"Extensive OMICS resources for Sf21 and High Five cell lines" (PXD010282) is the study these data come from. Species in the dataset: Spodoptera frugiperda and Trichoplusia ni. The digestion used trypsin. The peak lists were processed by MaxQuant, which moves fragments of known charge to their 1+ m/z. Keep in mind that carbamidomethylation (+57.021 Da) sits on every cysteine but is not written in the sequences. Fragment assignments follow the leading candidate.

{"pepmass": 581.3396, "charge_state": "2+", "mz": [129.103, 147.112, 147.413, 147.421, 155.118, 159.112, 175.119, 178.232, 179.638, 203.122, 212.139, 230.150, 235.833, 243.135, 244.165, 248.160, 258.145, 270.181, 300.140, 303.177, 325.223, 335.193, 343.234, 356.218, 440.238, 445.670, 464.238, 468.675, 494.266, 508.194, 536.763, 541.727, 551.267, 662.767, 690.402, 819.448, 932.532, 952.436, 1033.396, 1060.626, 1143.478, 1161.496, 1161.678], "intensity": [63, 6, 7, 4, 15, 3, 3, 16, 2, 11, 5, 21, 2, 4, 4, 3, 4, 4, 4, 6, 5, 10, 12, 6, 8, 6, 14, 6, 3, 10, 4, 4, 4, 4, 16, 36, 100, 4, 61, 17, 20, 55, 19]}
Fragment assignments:
147.11: y1 +K
248.16: y2 +T
335.19: y3 +S
464.24: y4 +E
690.40: y6 +LI
819.45: y7 +E
932.53: y8 +L
1060.63: y9 +K
230.15: b2 +TK
343.23: b3 +L
129.10: y1-H2O
212.14: b2-H2O
325.22: b3-H2O
1161.68: parent
243.14: LE internal
356.22: LEL internal
Plausible peptides:
1. TKLELIESTK | 0.99
Modifications: none | Formula: C51H92N12O18 | Theoretical neutral mass: 1160.6653 Da | Mass error: -0.5 ppm | Share of listed intensity explained: 55% | Bond coverage: 8 of 9 | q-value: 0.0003 | Residues the ladder does not order: none